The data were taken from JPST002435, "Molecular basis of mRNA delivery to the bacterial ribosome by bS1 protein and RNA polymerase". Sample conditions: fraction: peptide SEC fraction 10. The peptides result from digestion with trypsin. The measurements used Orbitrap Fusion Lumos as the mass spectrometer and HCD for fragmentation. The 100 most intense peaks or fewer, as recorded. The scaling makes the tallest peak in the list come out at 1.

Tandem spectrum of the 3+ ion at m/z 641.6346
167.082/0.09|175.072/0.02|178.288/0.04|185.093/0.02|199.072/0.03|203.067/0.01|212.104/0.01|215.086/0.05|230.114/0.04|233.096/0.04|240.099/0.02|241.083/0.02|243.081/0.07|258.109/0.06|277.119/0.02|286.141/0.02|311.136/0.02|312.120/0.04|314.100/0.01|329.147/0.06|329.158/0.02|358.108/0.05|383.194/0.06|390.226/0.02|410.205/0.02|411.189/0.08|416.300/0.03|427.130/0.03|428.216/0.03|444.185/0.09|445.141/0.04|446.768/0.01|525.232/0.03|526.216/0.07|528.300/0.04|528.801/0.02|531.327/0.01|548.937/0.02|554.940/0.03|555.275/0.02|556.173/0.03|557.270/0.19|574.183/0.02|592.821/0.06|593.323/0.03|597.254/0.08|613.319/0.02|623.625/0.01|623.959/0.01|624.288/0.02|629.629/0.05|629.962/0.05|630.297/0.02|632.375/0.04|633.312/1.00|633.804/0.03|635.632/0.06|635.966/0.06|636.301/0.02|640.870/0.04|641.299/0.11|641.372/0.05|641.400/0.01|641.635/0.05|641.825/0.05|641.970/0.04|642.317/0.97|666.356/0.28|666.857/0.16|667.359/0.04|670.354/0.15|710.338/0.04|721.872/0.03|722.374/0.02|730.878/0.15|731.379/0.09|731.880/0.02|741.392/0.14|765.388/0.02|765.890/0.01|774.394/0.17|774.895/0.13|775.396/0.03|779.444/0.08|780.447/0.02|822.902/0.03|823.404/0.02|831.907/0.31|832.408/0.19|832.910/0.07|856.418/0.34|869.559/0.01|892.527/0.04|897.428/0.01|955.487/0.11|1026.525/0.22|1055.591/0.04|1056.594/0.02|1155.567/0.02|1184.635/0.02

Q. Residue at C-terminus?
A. K = lysine.

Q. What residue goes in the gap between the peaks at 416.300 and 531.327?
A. For a gap of 115.027, the match is aspartate (D), with residue mass 115.027.

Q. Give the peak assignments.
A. y3 at 416.300, y4 at 531.327, y5 at 632.375, y6 at 779.444, y6 2+ at 390.226, y7 at 892.527, y7 2+ at 446.768, y8 at 1055.591, y8 2+ at 528.300, y9 at 1184.635, y9 2+ at 592.821, y10 2+ at 666.356, y11 2+ at 730.878, y12 2+ at 774.394, y13 2+ at 831.907, y13 3+ at 554.940, y14 2+ at 897.428, y11-H2O 2+ at 721.872, y12-H2O 2+ at 765.388, y13-H2O 2+ at 822.902, b2-H2O at 243.081, b3-H2O at 358.108, b4-H2O at 445.141, b5-H2O at 574.183, a2 at 233.096, prec-H2O 3+ at 635.632, prec 3+ at 641.635, y8 2+ isotope at 528.801, y13 3+ isotope at 555.275, y9 2+ isotope at 593.323, prec-H2O 3+ isotope at 635.966, prec-H2O 3+ 2nd isotope at 636.301, prec 3+ isotope at 641.970, y10 2+ isotope at 666.857, y10 2+ 2nd isotope at 667.359, y11-H2O 2+ isotope at 722.374, y11 2+ isotope at 731.379, y11 2+ 2nd isotope at 731.880, y12-H2O 2+ isotope at 765.890, y12 2+ isotope at 774.895, y12 2+ 2nd isotope at 775.396, y6 isotope at 780.447, y13-H2O 2+ isotope at 823.404, y13 2+ isotope at 832.408, y13 2+ 2nd isotope at 832.910, y8 isotope at 1056.594

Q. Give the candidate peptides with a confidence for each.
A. EMDSEFEYLFTDLRK 99%